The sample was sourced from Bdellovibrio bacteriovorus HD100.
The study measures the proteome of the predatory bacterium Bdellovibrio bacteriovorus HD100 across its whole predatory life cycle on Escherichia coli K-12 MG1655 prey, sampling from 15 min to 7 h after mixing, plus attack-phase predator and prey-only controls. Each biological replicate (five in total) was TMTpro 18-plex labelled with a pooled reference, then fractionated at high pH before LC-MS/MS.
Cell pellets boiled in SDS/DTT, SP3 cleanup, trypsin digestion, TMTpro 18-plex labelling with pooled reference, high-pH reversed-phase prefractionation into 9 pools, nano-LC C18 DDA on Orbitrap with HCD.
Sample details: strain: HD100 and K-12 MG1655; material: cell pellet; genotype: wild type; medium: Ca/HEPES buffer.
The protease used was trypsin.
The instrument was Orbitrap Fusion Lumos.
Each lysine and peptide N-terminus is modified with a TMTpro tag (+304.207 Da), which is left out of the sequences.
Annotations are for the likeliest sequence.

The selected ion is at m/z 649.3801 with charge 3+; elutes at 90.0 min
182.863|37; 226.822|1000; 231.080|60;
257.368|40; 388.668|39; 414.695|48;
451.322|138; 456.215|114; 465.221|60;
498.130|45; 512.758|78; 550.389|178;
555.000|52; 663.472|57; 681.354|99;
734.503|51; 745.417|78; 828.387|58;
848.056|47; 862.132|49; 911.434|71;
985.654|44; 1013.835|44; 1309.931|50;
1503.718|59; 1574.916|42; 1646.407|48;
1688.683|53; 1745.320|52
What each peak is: y1 at 451.322 | y2 at 550.389 | y3 at 663.472 | y4 at 734.503 | b3 at 681.354 | b4 at 828.387 | b5-H2O at 911.434
Proposed peptides:
* DNFM(ox)TLLGAIVK | 99%
Modifications: oxidation on M4
Molecular formula: C76[13C]14H150N16[15N]4O24S
Error: -1.0 ppm
Protein: Large ribosomal subunit protein uL1 (rplA, Q6MJ04)
Position in protein: 185-196
Organism: Bdellovibrio bacteriovorus
Measured neutral mass: 1945.118 Da
Residues the ladder does not order: D1-F3, T5-G8